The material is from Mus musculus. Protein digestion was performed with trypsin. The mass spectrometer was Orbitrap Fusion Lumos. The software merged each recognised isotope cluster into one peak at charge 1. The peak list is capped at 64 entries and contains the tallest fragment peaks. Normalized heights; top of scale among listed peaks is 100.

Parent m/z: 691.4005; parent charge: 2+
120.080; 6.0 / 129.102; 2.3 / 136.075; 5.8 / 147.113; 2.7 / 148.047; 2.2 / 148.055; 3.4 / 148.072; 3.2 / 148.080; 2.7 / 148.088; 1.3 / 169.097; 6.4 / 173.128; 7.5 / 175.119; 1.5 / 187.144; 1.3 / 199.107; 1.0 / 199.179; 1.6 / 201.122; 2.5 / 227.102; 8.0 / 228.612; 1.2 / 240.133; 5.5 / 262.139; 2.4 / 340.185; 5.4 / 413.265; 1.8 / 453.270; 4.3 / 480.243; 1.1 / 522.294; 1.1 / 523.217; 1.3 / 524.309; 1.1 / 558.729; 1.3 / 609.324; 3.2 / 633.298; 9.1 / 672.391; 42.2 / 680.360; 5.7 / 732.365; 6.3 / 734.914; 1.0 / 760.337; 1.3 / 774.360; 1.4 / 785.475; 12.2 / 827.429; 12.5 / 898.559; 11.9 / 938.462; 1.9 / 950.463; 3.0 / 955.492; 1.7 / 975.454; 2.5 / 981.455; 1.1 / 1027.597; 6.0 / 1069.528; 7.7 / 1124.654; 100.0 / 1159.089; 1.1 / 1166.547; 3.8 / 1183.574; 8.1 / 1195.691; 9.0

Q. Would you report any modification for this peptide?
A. Negative.

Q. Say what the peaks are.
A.
- 129.102: y1-H2O
- 147.113: y1
- 169.097: b2-H2O
- 199.107: int(PE-CO)
- 227.102: int(PE)
- 240.133: b3-H2O
- 340.185: int(PEL)
- 453.270: int(PELI)
- 672.391: y6
- 785.475: y7
- 898.559: y8
- 1027.597: y9
- 1124.654: y10
- 1195.691: y11

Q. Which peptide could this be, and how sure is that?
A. VSAPELIPSVLEK
Estimated probability: 99%
Lower-ranked matches: -

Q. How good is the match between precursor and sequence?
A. Computed m/z 691.4005, giving 0.0 ppm error.

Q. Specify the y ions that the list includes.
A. y1, y6, y7, y8, y9, y10 and y11.

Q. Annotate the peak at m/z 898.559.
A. That peak, m/z 898.559, is y8: the last 8 residues (LIPSVLEK), charge 1+.

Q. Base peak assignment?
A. You are looking at y10 at m/z 1124.654, which corresponds to the last 10 residues (PELIPSVLEK), charge 1+.